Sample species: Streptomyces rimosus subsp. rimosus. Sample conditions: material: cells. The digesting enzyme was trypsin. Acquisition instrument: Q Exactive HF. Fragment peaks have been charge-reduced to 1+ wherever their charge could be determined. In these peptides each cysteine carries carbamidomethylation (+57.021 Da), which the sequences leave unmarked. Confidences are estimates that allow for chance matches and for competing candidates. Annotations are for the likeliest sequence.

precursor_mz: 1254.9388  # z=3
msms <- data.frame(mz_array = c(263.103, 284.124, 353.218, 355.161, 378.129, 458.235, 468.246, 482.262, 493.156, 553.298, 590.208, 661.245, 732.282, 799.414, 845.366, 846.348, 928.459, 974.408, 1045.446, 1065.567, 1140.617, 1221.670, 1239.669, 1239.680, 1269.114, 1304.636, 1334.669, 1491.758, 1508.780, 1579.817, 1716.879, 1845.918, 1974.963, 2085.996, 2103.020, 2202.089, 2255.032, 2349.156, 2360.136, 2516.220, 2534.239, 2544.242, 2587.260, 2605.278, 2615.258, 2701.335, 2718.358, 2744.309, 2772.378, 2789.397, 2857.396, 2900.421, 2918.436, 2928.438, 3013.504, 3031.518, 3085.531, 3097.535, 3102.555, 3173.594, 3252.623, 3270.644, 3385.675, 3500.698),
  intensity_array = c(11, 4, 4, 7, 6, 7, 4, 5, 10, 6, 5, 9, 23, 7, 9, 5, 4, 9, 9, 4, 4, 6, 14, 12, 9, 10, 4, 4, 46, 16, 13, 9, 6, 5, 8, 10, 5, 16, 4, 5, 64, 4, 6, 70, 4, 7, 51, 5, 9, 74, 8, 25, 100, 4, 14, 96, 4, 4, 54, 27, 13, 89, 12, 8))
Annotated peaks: {"458.24": "y4", "799.41": "y7 +QGR", "928.46": "y8 +E", "1140.62": "y10 +LV", "1239.68": "y11 +V", "1508.78": "y14 +PGD", "1579.82": "y15 +A", "1716.88": "y16 +H", "1845.92": "y17 +E", "1974.96": "y18 +E", "2103.02": "y19 +Q", "2202.09": "y20 +V", "2349.16": "y21 +F", "2534.24": "y23 +GQ", "2605.28": "y24 +A", "2718.36": "y25 +L", "2789.40": "y26 +A", "2918.44": "y27 +E", "3031.52": "y28 +L", "3102.56": "y29 +A", "3173.59": "y30 +A", "3270.64": "y31 +P", "3385.68": "y32 +D", "3500.70": "y33 +D", "263.10": "b2 +DF", "378.13": "b3 +D", "493.16": "b4 +D", "590.21": "b5 +P", "661.25": "b6 +A", "732.28": "b7 +A", "845.37": "b8 +L", "974.41": "b9 +E", "1045.45": "b10 +A", "2255.03": "b21", "1221.67": "y11-18", "1491.76": "y14-17", "2086.00": "y19-17", "2516.22": "y23-18", "2587.26": "y24-18", "2701.34": "y25-17", "2772.38": "y26-17", "2900.42": "y27-18", "3013.50": "y28-18", "3085.53": "y29-17", "3252.62": "y31-18", "284.12": "internal DPA", "353.22": "internal PAAL", "355.16": "internal DPAA", "482.26": "internal PAALE", "553.30": "internal PAALEA"}
Possible sequences:
1. DFDDPAALEALAGQFVQEEHAPGDVLVEQGRPADR (99%)
Mass error: +0.6 ppm; Cleavages seen: 24 of 34; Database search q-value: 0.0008; Protein: Major membrane protein I (mmpI3, A0ABY3YTV6); Residues: 103-137; Species: Streptomyces rimosus; Observed mass: 3761.795 Da